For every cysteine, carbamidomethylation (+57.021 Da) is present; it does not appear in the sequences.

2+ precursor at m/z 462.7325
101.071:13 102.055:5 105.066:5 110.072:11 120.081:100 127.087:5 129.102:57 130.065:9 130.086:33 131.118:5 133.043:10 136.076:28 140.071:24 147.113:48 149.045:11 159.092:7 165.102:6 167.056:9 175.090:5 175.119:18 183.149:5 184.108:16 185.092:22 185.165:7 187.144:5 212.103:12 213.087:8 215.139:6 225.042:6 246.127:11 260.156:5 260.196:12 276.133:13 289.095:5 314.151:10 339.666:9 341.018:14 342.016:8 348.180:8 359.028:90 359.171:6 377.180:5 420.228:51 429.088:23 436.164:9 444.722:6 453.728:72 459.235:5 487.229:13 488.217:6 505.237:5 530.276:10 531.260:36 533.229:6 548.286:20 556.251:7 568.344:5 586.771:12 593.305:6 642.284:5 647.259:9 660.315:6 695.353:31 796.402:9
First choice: QTFQCLK
Match probability: 0.99
Competing matches: none
Chemical formula: C40H65N11O12S
Theoretical neutral mass: 923.4535 Da
Precursor error: -3.3 ppm
Bond coverage: 6 of 6
Source protein: Leucine--tRNA ligase, cytoplasmic (Lars1, Q8BMJ2)
Protein positions: 544-550
Organism: Mus musculus
Ions assigned: 147.113 = y1 +K; 260.196 = y2 +L; 420.228 = y3 +C; 548.286 = y4 +Q; 695.353 = y5 +F; 348.180 = y5^2; 796.402 = y6 +T; 377.180 = b3 +QTF; 505.237 = b4 +Q; 129.102 = y1-18; 130.086 = y1-17; 530.276 = y4-18; 531.260 = y4-17; 339.666 = y5-17^2; 212.103 = b2-18; 213.087 = b2-17; 359.171 = b3-18; 487.229 = b4-18; 488.217 = b4-17; 647.259 = b5-18; 101.071 = a1; 453.728 = precursor-18^2; 276.133 = internal-FQ; 289.095 = internal-QC; 436.164 = internal-FQC; 120.081 = imm F; 133.043 = imm C(cam)

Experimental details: Source organism: Mus musculus. Sample details: strain: E14 mouse embryonic stem cells; material: cell lysate; genotype: stable expression of human PADI4; extract: cyclic peptide pull-down. The digest was prepared with trypsin. MS2 spectra: HCD, acquired on Q Exactive.